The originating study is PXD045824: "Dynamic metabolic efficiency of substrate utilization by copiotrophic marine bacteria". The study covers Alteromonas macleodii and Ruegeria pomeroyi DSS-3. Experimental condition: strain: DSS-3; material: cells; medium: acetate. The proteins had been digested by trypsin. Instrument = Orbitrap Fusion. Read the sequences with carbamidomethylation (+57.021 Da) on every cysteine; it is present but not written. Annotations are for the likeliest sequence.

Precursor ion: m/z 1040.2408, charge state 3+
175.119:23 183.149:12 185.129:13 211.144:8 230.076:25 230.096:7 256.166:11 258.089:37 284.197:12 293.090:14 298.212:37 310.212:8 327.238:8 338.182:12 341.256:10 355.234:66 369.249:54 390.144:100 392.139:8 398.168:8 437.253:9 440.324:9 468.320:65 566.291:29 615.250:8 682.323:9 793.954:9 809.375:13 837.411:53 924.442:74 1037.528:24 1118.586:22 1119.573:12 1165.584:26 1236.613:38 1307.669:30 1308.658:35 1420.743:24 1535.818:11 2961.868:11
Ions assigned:
175.119 → y1 +R
338.182 → y2 +Y
437.253 → y3 +V
566.291 → y4 +E
837.411 → y7 +GVD
924.442 → y8 +S
1037.528 → y9 +I
1165.584 → y10 +Q
1236.613 → y11 +A
1307.669 → y12 +A
1420.743 → y13 +L
185.129 → b2 +LA
298.212 → b3 +I
369.249 → b4 +A
468.320 → b5 +V
341.256 → a4
440.324 → a5
183.149 → internal-PL-CO
211.144 → internal-PL
256.166 → internal-AIA
284.197 → internal-IAV
310.212 → internal-PLV
355.234 → internal-AIAV
398.168 → internal-PDGQ
Proposed peptide: LAIAVPTPDGQVNPLVLLAAQISGVDEVYR (99%)
Modifications: none | Chemical formula: C141H232N36O43 | Intensity explained: 66% | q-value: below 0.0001 | Protein match: Histidinol dehydrogenase (hisD, Q5LL27) | Position in protein: 157-186 | Protein's organism: Ruegeria pomeroyi | Order taken from the database: L1-A2, P6-L17, G24-D26